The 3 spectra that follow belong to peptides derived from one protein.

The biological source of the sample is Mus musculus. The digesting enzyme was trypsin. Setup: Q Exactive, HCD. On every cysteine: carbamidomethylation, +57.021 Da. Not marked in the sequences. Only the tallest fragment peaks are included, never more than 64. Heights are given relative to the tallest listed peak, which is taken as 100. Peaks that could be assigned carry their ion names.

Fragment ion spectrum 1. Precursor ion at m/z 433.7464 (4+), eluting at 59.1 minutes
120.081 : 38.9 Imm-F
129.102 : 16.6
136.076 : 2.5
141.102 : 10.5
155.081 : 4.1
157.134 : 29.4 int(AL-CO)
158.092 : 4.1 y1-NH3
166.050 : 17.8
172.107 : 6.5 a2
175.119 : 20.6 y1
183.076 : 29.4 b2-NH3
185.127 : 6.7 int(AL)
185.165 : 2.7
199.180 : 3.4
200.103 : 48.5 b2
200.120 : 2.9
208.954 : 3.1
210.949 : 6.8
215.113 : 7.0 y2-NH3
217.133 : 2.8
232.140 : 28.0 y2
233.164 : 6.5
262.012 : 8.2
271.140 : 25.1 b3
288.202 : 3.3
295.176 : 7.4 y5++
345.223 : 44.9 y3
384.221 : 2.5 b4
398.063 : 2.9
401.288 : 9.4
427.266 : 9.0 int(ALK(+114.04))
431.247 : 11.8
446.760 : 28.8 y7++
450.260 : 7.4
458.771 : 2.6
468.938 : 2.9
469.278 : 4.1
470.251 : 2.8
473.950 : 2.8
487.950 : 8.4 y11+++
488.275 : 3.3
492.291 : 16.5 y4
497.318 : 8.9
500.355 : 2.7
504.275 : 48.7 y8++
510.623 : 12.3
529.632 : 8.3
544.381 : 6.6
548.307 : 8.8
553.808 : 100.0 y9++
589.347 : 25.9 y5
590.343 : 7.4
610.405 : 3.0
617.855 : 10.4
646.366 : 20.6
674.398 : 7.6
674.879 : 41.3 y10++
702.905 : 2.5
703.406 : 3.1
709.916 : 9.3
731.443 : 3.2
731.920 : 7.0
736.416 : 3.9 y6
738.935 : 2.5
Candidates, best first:
  AQALK(+114.04)VDRFPFLGR [0.99]

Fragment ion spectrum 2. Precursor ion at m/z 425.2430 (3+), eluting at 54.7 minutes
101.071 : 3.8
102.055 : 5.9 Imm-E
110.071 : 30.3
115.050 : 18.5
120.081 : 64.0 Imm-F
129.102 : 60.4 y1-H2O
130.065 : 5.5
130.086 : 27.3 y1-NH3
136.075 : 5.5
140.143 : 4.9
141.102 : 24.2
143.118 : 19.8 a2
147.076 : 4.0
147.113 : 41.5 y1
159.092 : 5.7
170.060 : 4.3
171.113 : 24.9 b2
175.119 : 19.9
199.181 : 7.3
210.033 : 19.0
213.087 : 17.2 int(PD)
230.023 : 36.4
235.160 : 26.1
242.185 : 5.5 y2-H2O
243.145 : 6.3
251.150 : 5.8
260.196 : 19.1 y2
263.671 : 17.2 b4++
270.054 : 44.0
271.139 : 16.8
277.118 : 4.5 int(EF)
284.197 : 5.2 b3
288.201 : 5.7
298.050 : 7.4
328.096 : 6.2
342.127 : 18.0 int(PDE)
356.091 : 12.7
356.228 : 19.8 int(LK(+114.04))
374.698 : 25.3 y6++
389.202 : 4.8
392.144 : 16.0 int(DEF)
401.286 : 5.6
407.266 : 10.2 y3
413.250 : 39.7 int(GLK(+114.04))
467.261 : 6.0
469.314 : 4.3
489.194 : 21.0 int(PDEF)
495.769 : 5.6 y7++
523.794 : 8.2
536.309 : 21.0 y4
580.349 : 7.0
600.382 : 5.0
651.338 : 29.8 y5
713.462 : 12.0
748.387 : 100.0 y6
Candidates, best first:
  LGLK(+114.04)PDEFIK [0.99]

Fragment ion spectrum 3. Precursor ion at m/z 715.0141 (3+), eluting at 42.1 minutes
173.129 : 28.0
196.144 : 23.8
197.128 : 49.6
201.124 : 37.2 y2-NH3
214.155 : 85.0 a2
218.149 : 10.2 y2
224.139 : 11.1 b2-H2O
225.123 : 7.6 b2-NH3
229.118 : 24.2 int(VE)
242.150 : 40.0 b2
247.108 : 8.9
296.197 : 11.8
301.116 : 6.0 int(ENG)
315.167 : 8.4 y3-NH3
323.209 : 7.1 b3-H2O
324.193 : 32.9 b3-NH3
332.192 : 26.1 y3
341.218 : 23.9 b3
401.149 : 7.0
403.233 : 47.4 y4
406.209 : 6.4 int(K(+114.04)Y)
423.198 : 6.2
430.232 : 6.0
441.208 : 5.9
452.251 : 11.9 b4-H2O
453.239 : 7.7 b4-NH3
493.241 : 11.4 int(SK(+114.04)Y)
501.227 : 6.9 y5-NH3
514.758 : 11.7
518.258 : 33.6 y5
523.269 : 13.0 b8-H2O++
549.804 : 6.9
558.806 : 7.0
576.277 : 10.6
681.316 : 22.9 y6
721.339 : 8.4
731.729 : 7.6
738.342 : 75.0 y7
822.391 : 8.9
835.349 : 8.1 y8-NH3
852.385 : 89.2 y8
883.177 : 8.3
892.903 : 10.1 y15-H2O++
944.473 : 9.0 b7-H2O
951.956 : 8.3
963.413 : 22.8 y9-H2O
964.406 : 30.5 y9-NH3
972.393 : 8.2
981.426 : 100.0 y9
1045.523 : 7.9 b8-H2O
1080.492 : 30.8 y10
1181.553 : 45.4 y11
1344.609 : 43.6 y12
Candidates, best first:
  QLVESK(+114.04)YTVENGYDANAK [0.99]

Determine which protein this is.
DNA polymerase delta catalytic subunit (Pold1, P52431).

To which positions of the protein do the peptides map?
AQALKVDRFPFLGR (408-421), LGLKPDEFIK (628-637), QLVESKYTVENGYDANAK (731-748).

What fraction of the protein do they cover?
4% of the sequence (42 out of 1105 residues).